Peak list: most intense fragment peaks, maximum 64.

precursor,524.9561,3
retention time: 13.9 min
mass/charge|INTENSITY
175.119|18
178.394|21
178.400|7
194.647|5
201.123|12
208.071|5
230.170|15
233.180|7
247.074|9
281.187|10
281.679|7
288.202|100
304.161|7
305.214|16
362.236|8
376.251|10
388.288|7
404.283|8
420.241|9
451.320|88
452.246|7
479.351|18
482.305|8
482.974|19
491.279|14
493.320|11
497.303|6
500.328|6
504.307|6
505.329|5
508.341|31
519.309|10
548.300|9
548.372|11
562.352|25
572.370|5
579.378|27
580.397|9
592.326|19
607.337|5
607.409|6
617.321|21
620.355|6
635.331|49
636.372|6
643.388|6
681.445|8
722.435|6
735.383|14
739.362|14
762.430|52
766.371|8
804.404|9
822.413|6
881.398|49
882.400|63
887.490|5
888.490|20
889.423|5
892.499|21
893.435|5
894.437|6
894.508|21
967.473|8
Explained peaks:
451.320 → y1
635.331 → b4
881.398 → b6
579.378 → y2
562.352 → y2-NH3
617.321 → b4-H2O
305.214 → tag ion
491.279 → b2
376.251 → b1
548.300 → b3
766.371 → b5
281.679 → y2-NH3²⁺
607.337 → a4
Proposed peptide: [TMTpro]-ADGSMDLQK[TMTpro]
Conf.: 0.99
Chemical formula: C54[13C]14H115N13[15N]4O22S | Theoretical neutral mass: 1571.8474 Da | Backbone bonds with an ion: 8 of 8 | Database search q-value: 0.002 | Species: Saccharomyces cerevisiae | Stretches of unproven order: none

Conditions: Organism of origin: Saccharomyces cerevisiae. The sample: strain: W303; material: cells; genotype: wild type; medium: YEPD (yeast extract, peptone, glucose); method: TMT isobaric labelling. Protein digestion was performed with trypsin. Fragmentation | HCD.